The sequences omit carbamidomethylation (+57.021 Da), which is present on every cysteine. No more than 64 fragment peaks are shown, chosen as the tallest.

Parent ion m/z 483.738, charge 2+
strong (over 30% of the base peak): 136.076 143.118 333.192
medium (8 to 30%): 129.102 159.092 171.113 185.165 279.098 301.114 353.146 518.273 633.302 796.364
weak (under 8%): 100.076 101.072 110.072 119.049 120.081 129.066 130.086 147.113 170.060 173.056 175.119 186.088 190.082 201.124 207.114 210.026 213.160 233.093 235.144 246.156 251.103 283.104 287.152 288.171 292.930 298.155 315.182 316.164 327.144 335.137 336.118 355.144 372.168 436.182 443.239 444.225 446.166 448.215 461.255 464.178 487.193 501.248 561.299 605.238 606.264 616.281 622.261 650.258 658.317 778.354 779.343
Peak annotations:
y1: 147.113
y2: 333.192
y3: 461.255
y4: 518.273
y5: 633.302
y6: 796.364
y7^2: 448.215
b2: 171.113
y1-18: 129.102
y1-17: 130.086
y2-18: 315.182
y3-18: 443.239
y3-17: 444.225
y4-17: 501.248
y6-17: 779.343
b3-18: 316.164
b6-18: 616.281
a2: 143.118
int. N(+0.98)G: 173.056
int. GQ: 186.088
int. YN(+0.98)-28: 251.103
int. YN(+0.98): 279.098
int. N(+0.98)GQ: 301.114
int. YN(+0.98)G: 336.118
int. GQW: 372.168
int. YN(+0.98)GQ: 464.178
int. N(+0.98)GQW: 487.193
immonium Q: 101.072
immonium Y: 136.076
immonium W: 159.092
Candidate peptides:
1) AVYN(+0.98)GQWK (firm)
Chemical formula: C45H63N11O13; Calculated mass: 965.4607 Da; Explained intensity: 80%; Bond coverage: 7 of 7; Source protein: Epididymal sperm-binding protein 1 (ELSPBP1, Q96BH3); Location: 57-64; Order taken from the database: none

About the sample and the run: In terms of species, the sample is from Homo sapiens. Proteins were cut into peptides with trypsin. How were the ions fragmented? By HCD.